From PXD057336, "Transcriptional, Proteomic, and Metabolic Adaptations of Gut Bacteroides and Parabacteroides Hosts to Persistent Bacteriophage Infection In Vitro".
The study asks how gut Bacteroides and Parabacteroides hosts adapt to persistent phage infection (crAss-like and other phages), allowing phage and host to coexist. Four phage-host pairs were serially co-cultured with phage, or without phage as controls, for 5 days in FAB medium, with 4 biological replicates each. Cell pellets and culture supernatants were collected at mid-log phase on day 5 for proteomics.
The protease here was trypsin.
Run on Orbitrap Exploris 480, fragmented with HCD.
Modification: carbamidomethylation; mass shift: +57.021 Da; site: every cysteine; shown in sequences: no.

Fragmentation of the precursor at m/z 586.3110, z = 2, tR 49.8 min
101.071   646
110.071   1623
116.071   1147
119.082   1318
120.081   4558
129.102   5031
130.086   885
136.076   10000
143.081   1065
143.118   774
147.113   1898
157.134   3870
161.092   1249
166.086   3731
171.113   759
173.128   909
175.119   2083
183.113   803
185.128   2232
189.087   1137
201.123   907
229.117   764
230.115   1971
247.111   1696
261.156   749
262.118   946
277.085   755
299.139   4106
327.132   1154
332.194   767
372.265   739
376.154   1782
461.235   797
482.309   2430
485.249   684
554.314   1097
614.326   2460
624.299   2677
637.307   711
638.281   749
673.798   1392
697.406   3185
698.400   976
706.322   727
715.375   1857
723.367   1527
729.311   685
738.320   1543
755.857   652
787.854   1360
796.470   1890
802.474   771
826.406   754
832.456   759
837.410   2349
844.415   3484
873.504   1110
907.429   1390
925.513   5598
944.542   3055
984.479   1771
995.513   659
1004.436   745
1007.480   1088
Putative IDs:
* VM(+15.99)EVSQPPIR [99%]
Mass error: +0.6 ppm; Bonds covered: 5 of 9; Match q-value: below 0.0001; Source protein: Phenylalanine--tRNA ligase alpha subunit (pheS, A0A139L0I0); Residues: 194-203; Protein's organism: Bacteroides intestinalis; Observed mass: 1170.607 Da; Order taken from the database: V1-M2, S5-Q6, P7-I9
Peak assignments: [(101.07, "immonium Q"), (175.12, "y1"), (183.11, "b2-CH4SO"), (247.11, "b2"), (376.15, "b3"), (482.31, "y4"), (554.31, "parent-CH4SO 2+"), (697.41, "y6"), (796.47, "y7"), (925.51, "y8")]
Looks chimeric with: STFNVYEANK (2+, m/z 586.78): y1 147.11, b2 189.09, y2 261.16, y3 332.19, y4 461.24, y5 624.30, y6 723.37, y7 837.41, y8 984.48